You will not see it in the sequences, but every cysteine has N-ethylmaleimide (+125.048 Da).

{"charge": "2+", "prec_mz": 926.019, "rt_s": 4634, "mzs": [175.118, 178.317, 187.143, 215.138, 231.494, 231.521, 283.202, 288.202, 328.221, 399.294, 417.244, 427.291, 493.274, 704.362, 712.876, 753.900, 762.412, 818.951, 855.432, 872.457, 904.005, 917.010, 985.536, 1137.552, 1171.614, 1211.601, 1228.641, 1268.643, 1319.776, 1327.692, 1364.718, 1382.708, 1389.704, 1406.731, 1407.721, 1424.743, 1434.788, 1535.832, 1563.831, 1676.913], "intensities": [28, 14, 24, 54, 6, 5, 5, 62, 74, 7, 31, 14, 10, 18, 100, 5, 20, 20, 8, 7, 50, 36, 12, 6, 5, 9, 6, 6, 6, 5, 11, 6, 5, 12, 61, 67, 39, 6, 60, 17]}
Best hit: TLLVPVGGELPSRDEIR (prob. 0.99)
Elemental formula: C81H139N23O26
Theoretical neutral mass: 1850.0262 Da
Explained intensity: 87%
Backbone bonds with an ion: 10 of 16
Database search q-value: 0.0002
Observed mass: 1850.023 Da
Order not fixed by the main ion series: T1-L2, V6-E9, P11-R13
Peak assignments:
175.12  y1
288.20  y2
417.24  y3
872.46  y7
985.54  y8
493.27  y8++
1327.69  y12
1424.74  y13
712.88  y13++
762.41  y14++
818.95  y15++
215.14  b2
328.22  b3
427.29  b4
1319.78  b13
1434.79  b14
1563.83  b15
1676.91  b16
855.43  y7-NH3
1211.60  y11-NH3
1406.73  y13-H2O
1407.72  y13-NH3
704.36  y13-NH3++
753.90  y14-NH3++
187.14  a2
399.29  a4
1535.83  a15
917.01  precursor-H2O++

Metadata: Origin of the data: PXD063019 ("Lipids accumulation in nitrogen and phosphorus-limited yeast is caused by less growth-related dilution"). The study covers Yarrowia lipolytica and Rhodotorula toruloides. Sample details: strain: IFO0880; material: cells; method: label-free data-dependent acquisition, Orbitrap Fusion Lumos. The proteins were cleaved with trypsin. Fragmentation method: HCD.